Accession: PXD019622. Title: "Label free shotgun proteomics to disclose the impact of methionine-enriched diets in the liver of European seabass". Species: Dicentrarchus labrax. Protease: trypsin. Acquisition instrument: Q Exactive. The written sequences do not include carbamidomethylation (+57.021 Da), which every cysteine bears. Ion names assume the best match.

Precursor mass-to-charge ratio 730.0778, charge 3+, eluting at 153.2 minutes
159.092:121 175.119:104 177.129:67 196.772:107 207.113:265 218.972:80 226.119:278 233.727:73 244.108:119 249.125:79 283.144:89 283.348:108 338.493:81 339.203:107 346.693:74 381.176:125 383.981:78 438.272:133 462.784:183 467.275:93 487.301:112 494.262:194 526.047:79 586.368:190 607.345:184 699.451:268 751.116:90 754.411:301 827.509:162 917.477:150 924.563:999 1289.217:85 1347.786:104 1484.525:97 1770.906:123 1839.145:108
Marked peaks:
* 175.119 = y1 +R
* 487.301 = y4 +QAL
* 586.368 = y5 +V
* 699.451 = y6 +I
* 827.509 = y7 +Q
* 924.563 = y8 +P
* 462.784 = y8++
* 1347.786 = y11 +FYI
* 207.113 = a2
* 226.119 = int(PQ)
* 339.203 = int(IPQ)
* 381.176 = int(PPDA)
* 438.272 = int(PQIV)
* 494.262 = int(PPDAI)
* 607.345 = int(PPDAIL)
Best match: SFPPDAILFYIPQIVQALR
Conf.: 90%
Modified residues: none
Formula: C106H162N24O26
Mass error: +1.1 ppm
Matched intensity: 61%
Bond coverage: 7 of 18
Observed mass: 2187.212 Da
Residues whose order the peaks leave open: S1-L8, F9-I11, Q16-L18